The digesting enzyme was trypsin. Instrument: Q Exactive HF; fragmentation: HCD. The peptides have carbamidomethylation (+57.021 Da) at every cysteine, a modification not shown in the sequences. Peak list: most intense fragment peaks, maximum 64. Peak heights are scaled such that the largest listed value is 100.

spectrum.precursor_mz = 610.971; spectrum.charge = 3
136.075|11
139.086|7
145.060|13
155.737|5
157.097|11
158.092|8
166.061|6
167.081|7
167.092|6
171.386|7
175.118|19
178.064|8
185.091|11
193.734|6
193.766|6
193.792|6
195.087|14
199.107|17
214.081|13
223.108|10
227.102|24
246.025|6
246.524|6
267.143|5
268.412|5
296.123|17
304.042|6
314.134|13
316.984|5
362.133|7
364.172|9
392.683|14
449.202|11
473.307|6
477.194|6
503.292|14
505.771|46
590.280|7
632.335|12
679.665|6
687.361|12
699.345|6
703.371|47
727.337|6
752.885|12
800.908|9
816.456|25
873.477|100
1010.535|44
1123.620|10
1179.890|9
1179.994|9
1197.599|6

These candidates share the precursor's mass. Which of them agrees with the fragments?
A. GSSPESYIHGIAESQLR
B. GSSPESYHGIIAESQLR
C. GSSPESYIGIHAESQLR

Option A. The counts of b and y ions that match are 11 for A, 8 for B and 9 for C.

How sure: almost certain, 99%
Annotation: y1 (175.118); y4 (503.292); y5 (632.335); y6 (703.371); y7 (816.456); y8 (873.477); y9 (1010.535); y9²⁺ (505.771); y10 (1123.620); y12²⁺ (687.361); b2 (145.060); y1-NH3 (158.092); b3-H2O (214.081); internal-SP-CO (157.097); internal-SP-H2O (167.081); internal-HG-CO (167.092); internal-SP (185.091); internal-HG (195.087); internal-PE-CO (199.107); internal-PE (227.102); internal-SPE-H2O (296.123); internal-SPE (314.134); internal-PESY (477.194); internal-PESYI (590.280); internal-PESYIH (727.337); immonium Y (136.075)